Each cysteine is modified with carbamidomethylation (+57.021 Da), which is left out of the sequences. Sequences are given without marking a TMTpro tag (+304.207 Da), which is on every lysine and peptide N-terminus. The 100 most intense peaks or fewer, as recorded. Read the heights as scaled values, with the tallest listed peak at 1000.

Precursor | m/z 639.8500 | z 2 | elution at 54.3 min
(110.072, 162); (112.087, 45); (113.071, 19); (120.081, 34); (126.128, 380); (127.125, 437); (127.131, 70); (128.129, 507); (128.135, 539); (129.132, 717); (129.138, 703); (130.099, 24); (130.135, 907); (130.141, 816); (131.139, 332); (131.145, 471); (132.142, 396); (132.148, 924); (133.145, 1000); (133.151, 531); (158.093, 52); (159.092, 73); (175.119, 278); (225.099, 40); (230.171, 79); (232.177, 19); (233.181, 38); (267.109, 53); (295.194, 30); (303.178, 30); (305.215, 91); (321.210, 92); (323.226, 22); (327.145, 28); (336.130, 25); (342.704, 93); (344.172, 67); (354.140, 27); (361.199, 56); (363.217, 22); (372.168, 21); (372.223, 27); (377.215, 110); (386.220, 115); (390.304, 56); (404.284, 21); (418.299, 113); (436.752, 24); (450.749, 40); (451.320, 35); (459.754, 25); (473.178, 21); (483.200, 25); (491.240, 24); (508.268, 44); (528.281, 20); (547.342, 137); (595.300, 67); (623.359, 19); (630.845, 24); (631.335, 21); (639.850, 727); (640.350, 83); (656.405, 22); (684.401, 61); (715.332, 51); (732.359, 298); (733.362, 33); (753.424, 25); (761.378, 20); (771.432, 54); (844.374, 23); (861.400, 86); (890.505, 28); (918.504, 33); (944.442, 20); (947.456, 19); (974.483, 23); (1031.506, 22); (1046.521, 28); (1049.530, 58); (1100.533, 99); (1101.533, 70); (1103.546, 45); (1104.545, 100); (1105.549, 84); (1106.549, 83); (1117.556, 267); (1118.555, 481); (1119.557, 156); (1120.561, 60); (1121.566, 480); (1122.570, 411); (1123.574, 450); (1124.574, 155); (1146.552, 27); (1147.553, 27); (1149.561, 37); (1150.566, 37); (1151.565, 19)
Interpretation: IEHSFWR (99%)
Modified residues: only the fixed ones; Calculated mass: 1277.6841 Da; Precursor mass error: +1.0 ppm; Protein match: DNA damage-binding protein 1 (DDB1, Q16531)
Annotation: Imm-H = 110.072, Imm-R-NH3 = 112.087, Imm-F = 120.081, reporter ion = 126.128, reporter ion = 127.125, reporter ion = 127.131, reporter ion = 128.129, reporter ion = 128.135, reporter ion = 129.132, reporter ion = 129.138, reporter ion = 130.135, reporter ion = 130.141, reporter ion = 131.139, reporter ion = 131.145, reporter ion = 132.142, reporter ion = 132.148, reporter ion = 133.145, reporter ion = 133.151, y1-NH3 = 158.093, Imm-W = 159.092, y1 = 175.119, tag ion = 305.215, int. EHS-H2O = 336.130, y2-NH3 = 344.172, int. EHS = 354.140, y2 = 361.199, int. HSF = 372.168, b4-H2O^2 = 377.215, b4^2 = 386.220, a1 = 390.304, b1 = 418.299, b5-H2O^2 = 450.749, b5^2 = 459.754, y3-NH3 = 491.240, y3 = 508.268, b2 = 547.342, y4 = 595.300, parent-H2O^2 = 630.845, parent-NH3^2 = 631.335, parent^2 = 639.850, parent^2+i = 640.350, a3 = 656.405, b3 = 684.401, y5-NH3 = 715.332, y5 = 732.359, y5+i = 733.362, b4-H2O = 753.424, b4 = 771.432, y6-NH3 = 844.374, y6 = 861.400, a5 = 890.505, b5 = 918.504

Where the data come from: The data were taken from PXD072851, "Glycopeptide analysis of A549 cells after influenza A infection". Recorded for this sample: organism: Homo sapiens; influenza A virus; strain: A549; material: cells; fraction: F13. The peptides result from digestion with trypsin. Fragmentation used: HCD.